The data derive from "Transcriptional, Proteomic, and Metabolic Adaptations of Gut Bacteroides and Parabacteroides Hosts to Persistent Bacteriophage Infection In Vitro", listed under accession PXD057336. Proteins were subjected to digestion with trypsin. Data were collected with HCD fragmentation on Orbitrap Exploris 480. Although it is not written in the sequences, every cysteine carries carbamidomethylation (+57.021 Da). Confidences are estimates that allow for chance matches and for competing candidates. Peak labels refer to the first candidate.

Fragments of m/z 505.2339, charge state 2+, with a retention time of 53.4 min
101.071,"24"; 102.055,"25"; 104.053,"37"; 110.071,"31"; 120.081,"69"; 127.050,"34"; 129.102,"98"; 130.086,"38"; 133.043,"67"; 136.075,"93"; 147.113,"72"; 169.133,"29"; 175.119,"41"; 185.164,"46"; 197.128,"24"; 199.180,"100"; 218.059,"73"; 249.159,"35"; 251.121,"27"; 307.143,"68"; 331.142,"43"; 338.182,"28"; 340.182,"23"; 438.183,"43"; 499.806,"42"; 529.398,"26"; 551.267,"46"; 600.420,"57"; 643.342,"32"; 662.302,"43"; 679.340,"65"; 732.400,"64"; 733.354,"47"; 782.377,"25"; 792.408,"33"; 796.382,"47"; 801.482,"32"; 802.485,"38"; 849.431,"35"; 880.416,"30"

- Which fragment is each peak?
  y1+ +K 147.113, y2+ +C 307.143, y3+ +M 438.183, y4+ +L 551.267, y6+ +LQ 792.408, y7+ +G 849.431, b2+ +CG 218.059, b3+ +L 331.142, y1-H2O+ 129.102, y1-NH3+ 130.086, y5-NH3+ 662.302, a1+ 133.043, imm. Q 101.071, imm. M 104.053

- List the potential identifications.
  CGLQLMCK (prob. 99%)

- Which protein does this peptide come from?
  Endonuclease III (nth, A0A6N2TC59, Bacteroides intestinalis), residues 200 to 207.